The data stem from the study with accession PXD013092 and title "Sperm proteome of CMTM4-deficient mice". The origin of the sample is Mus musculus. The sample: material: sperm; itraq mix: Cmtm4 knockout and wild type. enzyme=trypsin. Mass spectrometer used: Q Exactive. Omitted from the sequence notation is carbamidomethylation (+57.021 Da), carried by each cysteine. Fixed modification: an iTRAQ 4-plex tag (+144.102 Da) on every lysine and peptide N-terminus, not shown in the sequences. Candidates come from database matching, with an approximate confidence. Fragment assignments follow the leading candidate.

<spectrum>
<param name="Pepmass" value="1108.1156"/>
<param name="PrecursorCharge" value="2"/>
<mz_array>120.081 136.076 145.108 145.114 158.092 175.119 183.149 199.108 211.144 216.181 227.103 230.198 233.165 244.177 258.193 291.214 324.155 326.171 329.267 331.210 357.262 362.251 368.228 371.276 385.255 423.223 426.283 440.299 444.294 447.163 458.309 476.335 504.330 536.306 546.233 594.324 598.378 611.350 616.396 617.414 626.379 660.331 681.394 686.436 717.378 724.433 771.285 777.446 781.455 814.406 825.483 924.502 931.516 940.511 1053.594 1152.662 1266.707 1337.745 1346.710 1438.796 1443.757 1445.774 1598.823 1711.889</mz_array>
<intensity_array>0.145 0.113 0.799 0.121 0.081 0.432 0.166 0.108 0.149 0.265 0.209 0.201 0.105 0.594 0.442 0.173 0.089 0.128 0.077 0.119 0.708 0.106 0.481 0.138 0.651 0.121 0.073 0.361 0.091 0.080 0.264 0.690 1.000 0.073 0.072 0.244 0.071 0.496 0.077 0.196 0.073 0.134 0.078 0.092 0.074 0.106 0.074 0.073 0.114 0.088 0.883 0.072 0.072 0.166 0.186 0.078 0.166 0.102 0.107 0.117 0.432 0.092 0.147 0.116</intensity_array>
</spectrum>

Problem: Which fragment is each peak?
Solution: y1 +R (175.119); y3 +PL (385.255); y5 +PE (611.350); y6 +I (724.433); y7 +T (825.483); y8 +D (940.511); y9 +I (1053.594); y10 +V (1152.662); y11 +N (1266.707); y12 +A (1337.745); y13 +T (1438.796); y14 +C (1598.823); b1 +V (244.177); b2 +L (357.262); b3 +F (504.330); b4 +I (617.414); b5 +C (777.446); y1-NH3 (158.092); y3-NH3 (368.228); y5-NH3 (594.324); b7-H2O (931.516); a1 (216.181); a2 (329.267); a3 (476.335); internal IP-CO (183.149); internal PE-CO (199.108); internal IP (211.144); internal PE (227.103); internal PEP (324.155); internal CTAN (447.163); imm F (120.081); cleaved tag (145.108)

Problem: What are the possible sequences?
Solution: VLFICTANVIDTIPEPLR [0.99]

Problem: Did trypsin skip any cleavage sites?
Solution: It has none.

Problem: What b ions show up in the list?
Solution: b1, b2, b3, b4 and b5.

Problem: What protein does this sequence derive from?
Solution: Lon protease homolog, mitochondrial (Lonp1, Q8CGK3), residues 622 to 639.